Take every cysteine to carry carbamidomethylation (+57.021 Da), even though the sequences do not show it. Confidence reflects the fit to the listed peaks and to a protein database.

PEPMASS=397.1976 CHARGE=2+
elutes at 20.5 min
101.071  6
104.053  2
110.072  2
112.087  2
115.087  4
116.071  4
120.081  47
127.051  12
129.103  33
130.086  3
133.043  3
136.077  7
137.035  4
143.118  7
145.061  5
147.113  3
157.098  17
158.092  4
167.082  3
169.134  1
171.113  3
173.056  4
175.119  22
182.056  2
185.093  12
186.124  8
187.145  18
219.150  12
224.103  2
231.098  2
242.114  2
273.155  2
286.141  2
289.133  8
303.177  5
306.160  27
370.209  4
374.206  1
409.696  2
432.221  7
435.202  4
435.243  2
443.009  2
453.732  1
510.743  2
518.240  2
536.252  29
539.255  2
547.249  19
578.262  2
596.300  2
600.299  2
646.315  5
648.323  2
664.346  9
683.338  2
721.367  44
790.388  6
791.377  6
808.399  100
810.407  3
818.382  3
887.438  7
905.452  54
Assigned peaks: 175.12 [y1 +R], 303.18 [y3 +GA], 432.22 [y4 +E], 547.25 [y5 +D], 646.32 [y6 +V], 158.09 [y1-NH3], 219.15 [a2], 112.09 [Imm-R-NH3], 120.08 [Imm-F]
Candidate: FVDEGAR
Posterior probability: 0.99
Mods: none
Elemental formula: C34H52N10O12
Mass error: +5.1 ppm
Cleavages seen: 5 of 6
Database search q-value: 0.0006
Measured neutral mass: 792.381 Da
Probably co-isolated: IGDPSGKTEMR [z=3] - 171.11 [b2], 286.14 [b3], 306.16 [y2], 435.20 [y3], 536.25 [y4], 664.35 [y5], 721.37 [y6], 808.40 [y7], 905.45 [y8]

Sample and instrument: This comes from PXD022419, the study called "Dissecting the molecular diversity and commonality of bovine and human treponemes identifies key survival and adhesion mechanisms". Recorded for this sample: material: cell pellet. Peptides were generated by digestion with trypsin. Instrument | Q Exactive.